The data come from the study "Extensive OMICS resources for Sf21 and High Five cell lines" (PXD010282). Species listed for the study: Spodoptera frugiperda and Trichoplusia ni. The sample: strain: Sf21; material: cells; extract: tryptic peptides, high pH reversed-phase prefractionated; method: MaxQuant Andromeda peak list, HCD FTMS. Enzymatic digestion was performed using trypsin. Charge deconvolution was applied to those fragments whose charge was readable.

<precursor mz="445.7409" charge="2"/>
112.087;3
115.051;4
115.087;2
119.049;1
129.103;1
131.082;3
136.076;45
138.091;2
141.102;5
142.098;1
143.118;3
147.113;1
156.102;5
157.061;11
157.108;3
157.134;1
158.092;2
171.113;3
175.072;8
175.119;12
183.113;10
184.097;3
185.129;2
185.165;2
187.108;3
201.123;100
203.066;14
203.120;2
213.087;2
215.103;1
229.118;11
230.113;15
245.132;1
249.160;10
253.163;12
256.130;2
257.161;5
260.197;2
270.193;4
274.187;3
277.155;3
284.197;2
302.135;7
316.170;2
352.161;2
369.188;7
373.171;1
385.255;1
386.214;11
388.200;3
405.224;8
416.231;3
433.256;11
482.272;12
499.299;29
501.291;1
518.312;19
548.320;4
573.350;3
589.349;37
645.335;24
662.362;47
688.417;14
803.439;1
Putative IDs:
1. SDVALMVR, probability 99%
PTMs: none | Mass error: -2.1 ppm | Share of listed intensity explained: 26% | Measured neutral mass: 889.467 Da
Matched peaks: y1 (175.119), y2 (274.187), y3 (405.224), y4 (518.312), y5 (589.349), y6 (688.417), y7 (803.439), b2 (203.066), b3 (302.135), b4 (373.171), y1-H2O (157.108), y1-NH3 (158.092), y2-NH3 (257.161), y3-NH3 (388.200), y4-NH3 (501.291), a2 (175.072), internal VAL (284.197), internal ALM (316.170), immonium R-NH3 (112.087)